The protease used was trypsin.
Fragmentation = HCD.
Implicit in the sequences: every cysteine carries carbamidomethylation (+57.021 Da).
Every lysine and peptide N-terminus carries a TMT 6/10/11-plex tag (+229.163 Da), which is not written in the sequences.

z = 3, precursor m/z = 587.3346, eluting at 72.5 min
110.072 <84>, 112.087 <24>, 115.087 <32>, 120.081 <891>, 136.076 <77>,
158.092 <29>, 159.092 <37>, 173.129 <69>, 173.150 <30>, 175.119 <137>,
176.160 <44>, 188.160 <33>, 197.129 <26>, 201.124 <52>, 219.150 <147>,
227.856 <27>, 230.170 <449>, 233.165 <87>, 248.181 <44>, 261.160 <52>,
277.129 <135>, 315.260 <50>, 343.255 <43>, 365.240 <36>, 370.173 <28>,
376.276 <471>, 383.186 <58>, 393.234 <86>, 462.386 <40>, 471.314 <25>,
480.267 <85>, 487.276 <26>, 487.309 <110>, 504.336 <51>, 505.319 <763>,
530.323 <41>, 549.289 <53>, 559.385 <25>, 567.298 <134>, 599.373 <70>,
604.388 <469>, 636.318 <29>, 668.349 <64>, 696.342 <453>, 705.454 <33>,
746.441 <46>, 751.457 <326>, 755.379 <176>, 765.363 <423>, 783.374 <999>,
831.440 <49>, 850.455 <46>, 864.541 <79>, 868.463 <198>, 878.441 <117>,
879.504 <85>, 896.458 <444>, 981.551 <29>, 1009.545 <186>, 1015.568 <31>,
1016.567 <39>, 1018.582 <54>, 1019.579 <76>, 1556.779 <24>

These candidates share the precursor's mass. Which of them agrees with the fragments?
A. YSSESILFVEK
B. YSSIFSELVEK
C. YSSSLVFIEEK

A (YSSESILFVEK). Series b and y, matched ions: 12 for A, 6 for B and 5 for C.

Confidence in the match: secure
Marked peaks:
- 783.374: b5
- 120.081: Imm-F
- 505.319: y2
- 376.276: y1
- 604.388: y3
- 696.342: b4
- 230.170: intact tag
- 896.458: b6
- 765.363: b5-18
- 751.457: y4
- 868.463: a6
- 1009.545: b7
- 755.379: a5
- 567.298: b3
- 878.441: b6-18
- 487.309: y2-18
- 233.165: internal LF-28
- 393.234: b1
- 480.267: b2
- 864.541: y5
- 136.076: Imm-Y
- 173.129: internal SI-28
- 668.349: a4
- 549.289: b3-18
- 201.124: internal SI
- 261.160: internal LF
- 365.240: a1
- 981.551: a7